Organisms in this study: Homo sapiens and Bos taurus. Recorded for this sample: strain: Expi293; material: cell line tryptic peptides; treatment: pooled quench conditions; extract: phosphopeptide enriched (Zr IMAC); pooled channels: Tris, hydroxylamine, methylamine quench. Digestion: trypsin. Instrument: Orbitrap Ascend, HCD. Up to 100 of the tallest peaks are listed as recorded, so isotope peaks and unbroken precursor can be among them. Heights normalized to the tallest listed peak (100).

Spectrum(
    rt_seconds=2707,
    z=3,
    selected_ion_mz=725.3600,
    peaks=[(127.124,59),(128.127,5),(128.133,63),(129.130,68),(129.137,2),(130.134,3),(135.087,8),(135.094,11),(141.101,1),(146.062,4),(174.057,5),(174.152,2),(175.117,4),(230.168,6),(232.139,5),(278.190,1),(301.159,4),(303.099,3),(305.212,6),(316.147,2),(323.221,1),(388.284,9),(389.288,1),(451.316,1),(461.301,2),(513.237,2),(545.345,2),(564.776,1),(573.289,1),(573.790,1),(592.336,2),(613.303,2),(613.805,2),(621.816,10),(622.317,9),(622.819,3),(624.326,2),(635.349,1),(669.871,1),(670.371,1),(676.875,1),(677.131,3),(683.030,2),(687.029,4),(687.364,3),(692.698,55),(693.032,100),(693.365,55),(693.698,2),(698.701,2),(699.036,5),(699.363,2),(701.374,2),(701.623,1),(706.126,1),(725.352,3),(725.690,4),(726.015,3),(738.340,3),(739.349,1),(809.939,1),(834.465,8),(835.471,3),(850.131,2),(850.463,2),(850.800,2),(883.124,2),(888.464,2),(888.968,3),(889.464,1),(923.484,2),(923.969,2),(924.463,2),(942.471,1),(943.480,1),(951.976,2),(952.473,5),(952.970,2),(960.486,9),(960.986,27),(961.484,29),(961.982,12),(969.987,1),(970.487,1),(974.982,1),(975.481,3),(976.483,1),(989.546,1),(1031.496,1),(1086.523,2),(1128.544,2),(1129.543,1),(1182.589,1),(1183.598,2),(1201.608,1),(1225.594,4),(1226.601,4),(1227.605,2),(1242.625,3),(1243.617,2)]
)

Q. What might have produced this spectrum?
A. (ac)-MEVK(tmtpro)PPPGRPQPDS(ph)GR, near certain

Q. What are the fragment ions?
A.
127.124 tag reporter
128.127 tag reporter
128.133 tag reporter
129.130 tag reporter
129.137 tag reporter
130.134 tag reporter
146.062 a1
174.057 b1
175.117 y1
232.139 y2
301.159 y3-H3PO4
303.099 b2
305.212 cleaved tag
513.237 y5-H3PO4
573.289 y11-H3PO4 2+
573.790 y11-H3PO4 2+ M+1
621.816 y12-H3PO4 2+
622.317 y12-H3PO4 2+ M+1
622.819 y12-H3PO4 2+ M+2
669.871 b9 2+
670.371 b9 2+ M+1
692.698 precursor-H3PO4 3+
693.032 precursor-H3PO4 3+ M+1
693.365 precursor-H3PO4 3+ M+2
693.698 precursor-H3PO4 3+ M+3
725.352 precursor 3+
725.690 precursor 3+ M+1
738.340 y7-H3PO4
739.349 y7-H3PO4 M+1
834.465 b4
835.471 b4 M+1
888.464 b13 2+
888.968 b13 2+ M+1
889.464 b13 2+ M+2
1242.625 y12-H3PO4